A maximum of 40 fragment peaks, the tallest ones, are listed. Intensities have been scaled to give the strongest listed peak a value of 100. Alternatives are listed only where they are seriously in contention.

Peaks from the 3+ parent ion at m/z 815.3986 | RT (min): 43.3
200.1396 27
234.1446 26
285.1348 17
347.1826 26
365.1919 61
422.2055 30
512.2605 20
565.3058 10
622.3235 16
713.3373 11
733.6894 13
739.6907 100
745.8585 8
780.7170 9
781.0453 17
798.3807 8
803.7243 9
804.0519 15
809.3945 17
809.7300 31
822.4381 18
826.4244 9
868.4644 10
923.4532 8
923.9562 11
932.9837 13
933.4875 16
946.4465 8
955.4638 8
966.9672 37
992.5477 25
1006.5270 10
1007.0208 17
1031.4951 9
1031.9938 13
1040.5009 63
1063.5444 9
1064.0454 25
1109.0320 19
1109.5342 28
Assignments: 739.6907 y21+++; 1040.5009 b20++; 365.1919 b3+; 966.9672 y19++; 809.7300 precursor-NH3+++; 422.2055 y4+; 1109.5342 y21++ 13C; 200.1396 a2+; 347.1826 b3-H2O+; 234.1446 y2+; 992.5477 y10+; 512.2605 b4+; 1109.0320 y21++; 822.4381 y8+; 285.1348 internal HF; 809.3945 precursor-H2O+++; 622.3235 y6+; 1031.9938 b20-NH3++; 923.9562 y18++ 13C; 713.3373 b6+; 565.3058 y11++; 826.4244 b7+; 1031.4951 b20-H2O++; 955.4638 b18++; 923.4532 y18++; 946.4465 b18-H2O++; 745.8585 y15++
Suggested sequence: NLHFSNLQC[+57.0215]SGGHGLSLSIGMSK
Conf.: 99%
Other contenders: nothing close
Modifications: carbamidomethylation on C9 | Intensity explained: 79% | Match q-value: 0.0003 | Precursor neutral mass: 2443.174 Da | Order taken from the database: N1-L2, C9-G12, G14-L15, S16-L17, S22-K23

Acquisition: The sample material stems from Psylliodes chrysocephalus. The sample: material: whole body, adult females (pool of 4). Proteolytic enzyme: trypsin. Instrument: Q Exactive (fragmentation by HCD).